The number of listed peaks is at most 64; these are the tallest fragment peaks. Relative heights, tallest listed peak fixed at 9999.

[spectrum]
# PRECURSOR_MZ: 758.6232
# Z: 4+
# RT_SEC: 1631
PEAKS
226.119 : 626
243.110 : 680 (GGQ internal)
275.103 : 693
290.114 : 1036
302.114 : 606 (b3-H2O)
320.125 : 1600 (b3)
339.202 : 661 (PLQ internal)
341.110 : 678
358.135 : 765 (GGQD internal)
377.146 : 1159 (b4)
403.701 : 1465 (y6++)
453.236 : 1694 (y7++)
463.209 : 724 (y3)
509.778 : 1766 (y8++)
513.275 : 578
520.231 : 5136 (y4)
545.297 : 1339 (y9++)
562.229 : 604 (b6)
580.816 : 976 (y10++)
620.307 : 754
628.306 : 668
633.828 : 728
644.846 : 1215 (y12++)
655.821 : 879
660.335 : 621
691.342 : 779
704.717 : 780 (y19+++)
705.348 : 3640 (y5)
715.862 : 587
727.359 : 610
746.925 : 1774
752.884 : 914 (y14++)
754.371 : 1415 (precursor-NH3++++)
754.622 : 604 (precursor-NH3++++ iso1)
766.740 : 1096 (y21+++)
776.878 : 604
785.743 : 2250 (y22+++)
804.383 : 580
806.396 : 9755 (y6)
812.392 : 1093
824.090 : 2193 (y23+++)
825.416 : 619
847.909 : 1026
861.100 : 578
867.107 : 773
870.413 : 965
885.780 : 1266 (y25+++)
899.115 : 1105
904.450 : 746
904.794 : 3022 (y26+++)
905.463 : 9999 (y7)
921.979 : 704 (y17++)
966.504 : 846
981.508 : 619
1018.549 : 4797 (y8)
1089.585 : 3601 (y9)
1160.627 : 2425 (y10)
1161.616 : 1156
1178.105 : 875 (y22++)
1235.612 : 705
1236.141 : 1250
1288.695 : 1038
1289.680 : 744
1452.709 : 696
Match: DGFGGQDGGELRPLQSEGAAALVTK(cam)GC(cam)QR
Posterior probability: 0.90
Other candidates: none in contention
Modified residues: carbamidomethylation on K25 and carbamidomethylation on C27
Monoisotopic mass: 3030.4577 Da
Backbone bonds with an ion: 17 of 28
Residues the ladder does not order: D1-F3, G5-Q6, G9-E10, L11-R12, P13-Q15, S16-E17, G18-A19, C27-R29

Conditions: The sample was obtained from Homo sapiens. Conditions of this sample: material: cell lysate GST pull-down; extract: GST affinity purification, tryptic peptides. Proteolysis: trypsin. Instrument: Q Exactive (fragmentation by HCD).